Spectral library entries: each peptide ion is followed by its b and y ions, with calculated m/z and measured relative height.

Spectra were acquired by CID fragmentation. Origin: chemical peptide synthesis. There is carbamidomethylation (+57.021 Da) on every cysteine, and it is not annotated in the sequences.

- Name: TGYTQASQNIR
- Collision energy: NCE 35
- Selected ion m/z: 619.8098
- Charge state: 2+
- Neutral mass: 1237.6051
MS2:
175.119, Intensität 2 "y1"
288.203, Intensität 9 "y2"
309.172, Intensität 2 "y5²⁺"
322.140, Intensität 15 "b3"
344.690, Intensität 1 "y6²⁺"
402.246, Intensität 22 "y3"
408.720, Intensität 2 "y7²⁺"
423.187, Intensität 15 "b4"
459.244, Intensität 11 "y8²⁺"
530.305, Intensität 23 "y4"
540.775, Intensität 27 "y9²⁺"
551.246, Intensität 25 "b5"
569.286, Intensität 5 "y10²⁺"
617.337, Intensität 1 "y5"
622.283, Intensität 1 "b6"
688.374, Intensität 100 "y6"
709.315, Intensität 4 "b7"
816.432, Intensität 59 "y7"
837.374, Intensität 8 "b8"
917.480, Intensität 66 "y8"
951.417, Intensität 5 "b9"
1064.501, Intensität 17 "b10"
1080.543, Intensität 3 "y9"
1137.565, Intensität 1 "y10"

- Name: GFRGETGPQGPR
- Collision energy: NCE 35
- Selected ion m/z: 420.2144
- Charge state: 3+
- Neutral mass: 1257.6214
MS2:
136.589, Intensität 1 "y2²⁺"
165.100, Intensität 1 "y3²⁺"
175.119, Intensität 1 "y1"
181.103, Intensität 1 "b3²⁺"
205.097, Intensität 1 "b2"
209.614, Intensität 1 "b4²⁺"
229.130, Intensität 1 "y4²⁺"
272.172, Intensität 8 "y2"
274.135, Intensität 1 "b5²⁺"
277.656, Intensität 100 "y5²⁺"
306.167, Intensität 25 "y6²⁺"
324.659, Intensität 6 "b6²⁺"
329.193, Intensität 61 "y3"
353.169, Intensität 26 "b7²⁺"
356.690, Intensität 9 "y7²⁺"
361.198, Intensität 1 "b3"
401.696, Intensität 13 "b8²⁺"
418.220, Intensität 1 "b4"
421.212, Intensität 1 "y8²⁺"
449.723, Intensität 1 "y9²⁺"
457.252, Intensität 40 "y4"
465.725, Intensität 36 "b9²⁺"
494.236, Intensität 7 "b10²⁺"
527.773, Intensität 4 "y10²⁺"
542.762, Intensität 1 "b11²⁺"
547.262, Intensität 10 "b5"
554.305, Intensität 31 "y5"
601.307, Intensität 1 "y11²⁺"
611.326, Intensität 7 "y6"
648.310, Intensität 13 "b6"
705.331, Intensität 37 "b7"
712.374, Intensität 1 "y7"
802.384, Intensität 1 "b8"
841.416, Intensität 1 "y8"
930.443, Intensität 1 "b9"
987.464, Intensität 1 "b10"

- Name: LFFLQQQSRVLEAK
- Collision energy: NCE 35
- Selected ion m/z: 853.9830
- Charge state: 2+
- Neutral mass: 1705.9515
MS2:
261.160, Intensität 12 "b2"
347.193, Intensität 11 "y3"
408.228, Intensität 23 "b3"
460.277, Intensität 19 "y4"
521.312, Intensität 3 "b4"
529.801, Intensität 2 "y9²⁺"
559.345, Intensität 22 "y5"
574.814, Intensität 30 "b9²⁺"
593.831, Intensität 9 "y10²⁺"
624.348, Intensität 25 "b10²⁺"
649.371, Intensität 5 "b5"
650.373, Intensität 42 "y11²⁺"
680.890, Intensität 20 "b11²⁺"
715.446, Intensität 30 "y6"
723.907, Intensität 79 "y12²⁺"
745.412, Intensität 28 "b12²⁺"
777.429, Intensität 6 "b6"
780.930, Intensität 17 "b13²⁺"
797.441, Intensität 9 "y13²⁺"
802.478, Intensität 37 "y7"
905.488, Intensität 9 "b7"
930.537, Intensität 28 "y8"
992.520, Intensität 6 "b8"
1058.595, Intensität 36 "y9"
1148.621, Intensität 28 "b9"
1186.654, Intensität 40 "y10"
1247.690, Intensität 35 "b10"
1299.738, Intensität 14 "y11"
1360.774, Intensität 48 "b11"
1446.806, Intensität 5 "y12"
1489.816, Intensität 100 "b12"
1560.853, Intensität 26 "b13"
1593.875, Intensität 1 "y13"

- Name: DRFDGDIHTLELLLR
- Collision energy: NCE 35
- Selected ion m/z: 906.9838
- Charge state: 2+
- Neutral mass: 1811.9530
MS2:
272.135, Intensität 1 "b2"
288.203, Intensität 1 "y2"
401.287, Intensität 1 "y3"
410.185, Intensität 1 "b7²⁺"
419.204, Intensität 7 "b3"
429.276, Intensität 1 "y7²⁺"
478.715, Intensität 1 "b8²⁺"
497.806, Intensität 1 "y8²⁺"
514.371, Intensität 9 "y4"
529.239, Intensität 1 "b9²⁺"
534.231, Intensität 27 "b4"
554.348, Intensität 1 "y9²⁺"
585.781, Intensität 1 "b10²⁺"
591.252, Intensität 8 "b5"
640.372, Intensität 1 "y11²⁺"
643.414, Intensität 2 "y5"
650.302, Intensität 8 "b11²⁺"
697.886, Intensität 3 "y12²⁺"
706.279, Intensität 50 "b6"
756.498, Intensität 3 "y6"
763.386, Intensität 4 "b13²⁺"
771.420, Intensität 4 "y13²⁺"
819.363, Intensität 5 "b7"
849.470, Intensität 100 "y14²⁺"
857.545, Intensität 6 "y7"
956.422, Intensität 2 "b8"
994.604, Intensität 7 "y8"
1057.470, Intensität 1 "b9"
1107.688, Intensität 60 "y9"
1170.554, Intensität 1 "b10"
1222.715, Intensität 2 "y10"
1279.737, Intensität 41 "y11"
1299.596, Intensität 7 "b11"
1394.764, Intensität 3 "y12"
1412.680, Intensität 1 "b12"
1525.765, Intensität 1 "b13"
1541.832, Intensität 4 "y13"
1638.849, Intensität 4 "b14"

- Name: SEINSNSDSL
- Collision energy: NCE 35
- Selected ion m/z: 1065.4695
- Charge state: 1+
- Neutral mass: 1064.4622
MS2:
330.166, Intensität 1 "b3"
444.209, Intensität 12 "b4"
531.241, Intensität 17 "b5"
535.236, Intensität 15 "y5"
622.268, Intensität 27 "y6"
645.284, Intensität 24 "b6"
732.316, Intensität 31 "b7"
736.311, Intensität 50 "y7"
847.343, Intensität 100 "b8"
849.395, Intensität 69 "y8"
934.375, Intensität 95 "b9"

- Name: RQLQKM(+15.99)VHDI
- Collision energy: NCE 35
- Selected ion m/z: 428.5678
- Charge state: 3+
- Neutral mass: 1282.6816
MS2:
132.102, Intensität 3 "y1"
143.087, Intensität 1 "b2²⁺"
199.629, Intensität 1 "b3²⁺"
242.132, Intensität 16 "y4²⁺"
247.129, Intensität 35 "y2"
263.658, Intensität 4 "b4²⁺"
285.167, Intensität 8 "b2"
315.649, Intensität 14 "y5²⁺"
379.697, Intensität 16 "y6²⁺"
384.188, Intensität 24 "y3"
398.251, Intensität 30 "b3"
401.224, Intensität 32 "b6²⁺"
443.726, Intensität 1 "y7²⁺"
450.758, Intensität 7 "b7²⁺"
483.256, Intensität 11 "y4"
500.268, Intensität 1 "y8²⁺"
519.287, Intensität 100 "b8²⁺"
526.310, Intensität 36 "b4"
564.298, Intensität 2 "y9²⁺"
576.801, Intensität 86 "b9²⁺"
630.292, Intensität 26 "y5"
654.405, Intensität 12 "b5"
758.387, Intensität 12 "y6"
801.440, Intensität 1 "b6"
886.445, Intensität 1 "y7"
900.508, Intensität 1 "b7"
999.529, Intensität 1 "y8"

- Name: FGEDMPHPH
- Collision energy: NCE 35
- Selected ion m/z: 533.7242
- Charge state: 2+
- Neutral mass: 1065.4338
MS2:
156.077, Intensität 1 "y1"
205.097, Intensität 17 "b2"
244.124, Intensität 1 "y4²⁺"
253.130, Intensität 30 "y2"
309.644, Intensität 1 "y5²⁺"
334.140, Intensität 14 "b3"
367.158, Intensität 1 "y6²⁺"
390.188, Intensität 10 "y3"
407.663, Intensität 1 "b7²⁺"
431.679, Intensität 16 "y7²⁺"
449.167, Intensität 35 "b4"
456.189, Intensität 1 "b8²⁺"
460.190, Intensität 18 "y8²⁺"
487.241, Intensität 100 "y4"
580.207, Intensität 28 "b5"
618.282, Intensität 40 "y5"
677.260, Intensität 4 "b6"
733.309, Intensität 45 "y6"
814.319, Intensität 26 "b7"
862.351, Intensität 20 "y7"
911.372, Intensität 2 "b8"
919.373, Intensität 19 "y8"

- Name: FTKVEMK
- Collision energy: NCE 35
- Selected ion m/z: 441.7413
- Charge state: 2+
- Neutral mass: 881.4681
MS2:
147.113, Intensität 15 "y1"
249.123, Intensität 27 "b2"
278.153, Intensität 54 "y2"
303.168, Intensität 16 "b5²⁺"
317.683, Intensität 15 "y5²⁺"
368.207, Intensität 28 "y6²⁺"
377.218, Intensität 11 "b3"
407.196, Intensität 15 "y3"
476.287, Intensität 13 "b4"
506.264, Intensität 46 "y4"
605.329, Intensität 74 "b5"
634.359, Intensität 100 "y5"
735.407, Intensität 30 "y6"
736.370, Intensität 44 "b6"

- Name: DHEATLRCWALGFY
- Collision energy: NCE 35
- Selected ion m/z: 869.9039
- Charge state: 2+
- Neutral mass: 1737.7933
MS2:
253.093, Intensität 2 "b2"
329.150, Intensität 4 "y2"
382.136, Intensität 4 "b3"
386.171, Intensität 2 "y3"
412.206, Intensität 1 "b7²⁺"
453.173, Intensität 2 "b4"
492.222, Intensität 1 "b8²⁺"
499.255, Intensität 8 "y4"
554.221, Intensität 3 "b5"
570.292, Intensität 4 "y5"
585.261, Intensität 6 "b9²⁺"
593.297, Intensität 1 "y9²⁺"
620.780, Intensität 38 "b10²⁺"
667.305, Intensität 4 "b6"
677.322, Intensität 67 "b11²⁺"
705.833, Intensität 87 "b12²⁺"
743.861, Intensität 2 "y12²⁺"
756.372, Intensität 12 "y6"
779.367, Intensität 100 "b13²⁺"
812.390, Intensität 10 "y13²⁺"
823.406, Intensität 10 "b7"
916.402, Intensität 3 "y7"
983.436, Intensität 5 "b8"
1072.503, Intensität 10 "y8"
1169.516, Intensität 18 "b9"
1185.587, Intensität 5 "y9"
1240.553, Intensität 30 "b10"
1286.635, Intensität 6 "y10"
1353.637, Intensität 14 "b11"
1357.672, Intensität 7 "y11"
1410.658, Intensität 5 "b12"
1486.715, Intensität 6 "y12"
1557.727, Intensität 1 "b13"

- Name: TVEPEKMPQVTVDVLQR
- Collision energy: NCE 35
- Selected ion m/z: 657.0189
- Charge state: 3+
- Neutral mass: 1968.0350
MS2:
201.123, Intensität 6 "b2"
258.169, Intensität 1 "y4²⁺"
303.178, Intensität 4 "y2"
330.166, Intensität 10 "b3"
365.216, Intensität 2 "y6²⁺"
408.202, Intensität 1 "b7²⁺"
416.262, Intensität 10 "y3"
427.219, Intensität 1 "b4"
465.274, Intensität 3 "y8²⁺"
515.330, Intensität 5 "y4"
520.758, Intensität 3 "b9²⁺"
529.304, Intensität 2 "y9²⁺"
556.261, Intensität 2 "b5"
570.292, Intensität 11 "b10²⁺"
577.830, Intensität 5 "y10²⁺"
620.816, Intensität 6 "b11²⁺"
630.357, Intensität 25 "y5"
643.350, Intensität 3 "y11²⁺"
670.350, Intensität 5 "b12²⁺"
684.356, Intensität 2 "b6"
707.398, Intensität 2 "y12²⁺"
727.863, Intensität 3 "b13²⁺"
729.425, Intensität 11 "y6"
771.919, Intensität 3 "y13²⁺"
777.398, Intensität 6 "b14²⁺"
815.397, Intensität 5 "b7"
820.445, Intensität 100 "y14²⁺"
830.473, Intensität 16 "y7"
833.940, Intensität 5 "b15²⁺"
884.967, Intensität 69 "y15²⁺"
897.969, Intensität 1 "b16²⁺"
912.450, Intensität 2 "b8"
929.541, Intensität 5 "y8"
934.501, Intensität 1 "y16²⁺"
1040.508, Intensität 2 "b9"
1057.600, Intensität 1 "y9"
1139.577, Intensität 3 "b10"
1154.653, Intensität 1 "y10"
1240.624, Intensität 1 "b11"
1285.693, Intensität 1 "y11"
1339.693, Intensität 1 "b12"
1454.720, Intensität 1 "b13"
1542.831, Intensität 1 "y13"

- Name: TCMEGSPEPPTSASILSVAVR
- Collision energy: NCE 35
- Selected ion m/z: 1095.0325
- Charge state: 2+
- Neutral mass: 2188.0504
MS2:
345.224, Intensität 4 "y3"
393.126, Intensität 1 "b3"
444.293, Intensität 2 "y4"
522.169, Intensität 3 "b4"
531.325, Intensität 12 "y5"
579.190, Intensität 1 "b5"
644.409, Intensität 12 "y6"
649.377, Intensität 10 "y13²⁺"
666.222, Intensität 6 "b6"
757.493, Intensität 4 "y7"
762.425, Intensität 2 "y15²⁺"
763.275, Intensität 1 "b7"
834.452, Intensität 4 "y17²⁺"
844.525, Intensität 9 "y8"
892.318, Intensität 24 "b8"
898.973, Intensität 2 "y18²⁺"
915.562, Intensität 5 "y9"
964.493, Intensität 13 "y19²⁺"
1002.594, Intensität 8 "y10"
1086.423, Intensität 23 "b10"
1103.642, Intensität 1 "y11"
1187.471, Intensität 1 "b11"
1200.695, Intensität 6 "y12"
1274.503, Intensität 1 "b12"
1297.747, Intensität 100 "y13"
1345.540, Intensität 5 "b13"
1426.790, Intensität 3 "y14"
1432.572, Intensität 2 "b14"
1523.843, Intensität 64 "y15"
1545.656, Intensität 3 "b15"
1610.875, Intensität 4 "y16"
1658.740, Intensität 6 "b16"
1667.896, Intensität 6 "y17"
1745.772, Intensität 1 "b17"
1796.939, Intensität 2 "y18"
1844.840, Intensität 2 "b18"
1915.878, Intensität 2 "b19"

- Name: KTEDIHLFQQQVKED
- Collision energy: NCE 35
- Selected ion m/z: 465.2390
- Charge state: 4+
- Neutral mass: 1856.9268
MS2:
134.045, Intensität 1 "y1"
180.100, Intensität 1 "b3²⁺"
196.095, Intensität 1 "y3²⁺"
230.150, Intensität 1 "b2"
237.613, Intensität 1 "b4²⁺"
242.126, Intensität 1 "b6³⁺"
245.629, Intensität 2 "y4²⁺"
263.087, Intensität 2 "y2"
294.155, Intensität 1 "b5²⁺"
309.658, Intensität 4 "y5²⁺"
328.843, Intensität 1 "b8³⁺"
359.193, Intensität 1 "b3"
362.685, Intensität 5 "b6²⁺"
371.529, Intensität 16 "b9³⁺"
373.688, Intensität 6 "y6²⁺"
391.182, Intensität 28 "y3"
419.227, Intensität 4 "b7²⁺"
424.551, Intensität 1 "y10³⁺"
437.717, Intensität 5 "y7²⁺"
456.902, Intensität 70 "b11³⁺"
474.219, Intensität 13 "b4"
489.925, Intensität 100 "b12³⁺"
490.251, Intensität 100 "y4"
492.761, Intensität 26 "b8²⁺"
500.588, Intensität 1 "y12³⁺"
511.251, Intensität 1 "y8²⁺"
532.623, Intensität 4 "b13³⁺"
543.602, Intensität 3 "y13³⁺"
556.790, Intensität 56 "b9²⁺"
575.637, Intensität 27 "b14³⁺"
577.285, Intensität 10 "y14³⁺"
587.304, Intensität 1 "b5"
618.309, Intensität 28 "y5"
620.820, Intensität 49 "b10²⁺"
636.323, Intensität 1 "y10²⁺"
684.849, Intensität 24 "b11²⁺"
724.362, Intensität 1 "b6"
734.383, Intensität 4 "b12²⁺"
746.368, Intensität 2 "y6"
750.378, Intensität 1 "y12²⁺"
798.431, Intensität 1 "b13²⁺"
814.899, Intensität 1 "y13²⁺"
837.446, Intensität 1 "b7"
865.423, Intensität 1 "y14²⁺"
874.427, Intensität 1 "y7"
984.515, Intensität 1 "b8"
1021.495, Intensität 1 "y8"
1112.573, Intensität 1 "b9"
1240.632, Intensität 1 "b10"